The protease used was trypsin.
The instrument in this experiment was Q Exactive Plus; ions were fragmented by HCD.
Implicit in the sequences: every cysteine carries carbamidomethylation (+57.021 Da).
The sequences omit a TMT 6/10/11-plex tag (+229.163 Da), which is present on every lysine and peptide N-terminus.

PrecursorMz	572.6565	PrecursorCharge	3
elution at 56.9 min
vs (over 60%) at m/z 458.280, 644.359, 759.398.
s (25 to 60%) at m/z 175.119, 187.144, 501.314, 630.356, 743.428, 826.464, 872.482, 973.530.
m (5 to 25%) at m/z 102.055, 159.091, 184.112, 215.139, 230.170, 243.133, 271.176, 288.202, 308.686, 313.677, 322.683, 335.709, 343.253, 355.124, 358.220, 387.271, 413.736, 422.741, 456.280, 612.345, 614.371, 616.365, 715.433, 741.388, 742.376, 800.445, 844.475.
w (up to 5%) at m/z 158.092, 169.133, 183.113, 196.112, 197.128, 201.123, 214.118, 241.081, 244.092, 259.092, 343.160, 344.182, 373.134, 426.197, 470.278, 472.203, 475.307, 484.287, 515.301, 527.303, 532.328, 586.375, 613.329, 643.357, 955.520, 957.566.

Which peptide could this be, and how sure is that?
1. LDWVTLEENVLR (secure, 99%)

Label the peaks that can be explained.
644.359 -> b3; 458.280 -> b2; 759.398 -> y6; 630.356 -> y5; 187.144 -> int(TL-CO); 743.428 -> b4; 973.530 -> y8; 175.119 -> y1; 826.464 -> b5-H2O; 501.314 -> y4; 872.482 -> y7; 215.139 -> int(TL); 844.475 -> b5; 288.202 -> y2; 616.365 -> a3; 159.091 -> Imm-W; 741.388 -> y6-H2O; 243.133 -> int(LE); 387.271 -> y3; 102.055 -> Imm-E; 343.253 -> b1; 715.433 -> a4; 271.176 -> y2-NH3; 355.124 -> int(EEN-H2O); 230.170 -> whole tag; 742.376 -> y6-NH3; 612.345 -> y5-H2O; 183.113 -> int(VT-H2O); 241.081 -> int(EE-H2O); 484.287 -> y4-NH3; 373.134 -> int(EEN); 259.092 -> int(EE); 158.092 -> y1-NH3; 244.092 -> int(EN); 955.520 -> y8-H2O; 201.123 -> int(VT); 344.182 -> int(TLE); 957.566 -> b6; 613.329 -> y5-NH3; 343.160 -> int(ENV); 197.128 -> int(TL-H2O); 472.203 -> int(EENV); 214.118 -> int(NV)

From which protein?
Sugar ABC transporter substrate-binding protein (E8L03_11650, A0ABX6NKW4), residues 44 to 55; number of other genes with the same peptide: 1.

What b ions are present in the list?
b1, b2, b3, b4, b5 and b6.